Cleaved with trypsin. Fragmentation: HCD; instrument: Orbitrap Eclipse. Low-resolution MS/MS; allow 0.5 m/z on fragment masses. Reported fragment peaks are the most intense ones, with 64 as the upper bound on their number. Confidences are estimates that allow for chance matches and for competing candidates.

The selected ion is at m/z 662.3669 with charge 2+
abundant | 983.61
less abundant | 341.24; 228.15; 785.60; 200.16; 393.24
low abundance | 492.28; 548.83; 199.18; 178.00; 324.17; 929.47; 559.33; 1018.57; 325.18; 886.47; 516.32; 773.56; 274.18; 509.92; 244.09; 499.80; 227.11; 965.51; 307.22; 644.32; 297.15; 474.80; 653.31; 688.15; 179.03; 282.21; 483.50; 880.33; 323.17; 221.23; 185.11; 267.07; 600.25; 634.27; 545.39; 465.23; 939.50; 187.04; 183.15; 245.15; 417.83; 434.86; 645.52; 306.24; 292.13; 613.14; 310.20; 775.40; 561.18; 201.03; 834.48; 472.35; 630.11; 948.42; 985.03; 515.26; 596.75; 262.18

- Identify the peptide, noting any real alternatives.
  NLLPTPESPVTR
Assignment confidence: 99%

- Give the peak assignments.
  200.16 -> a2; 228.15 -> b2; 323.17 -> b3-H2O; 324.17 -> b3-NH3; 341.24 -> b3; 393.24 -> y7^2+; 492.28 -> y9^2+; 548.83 -> y10^2+; 559.33 -> y5; 785.60 -> y7; 886.47 -> y8; 965.51 -> y9-H2O; 983.61 -> y9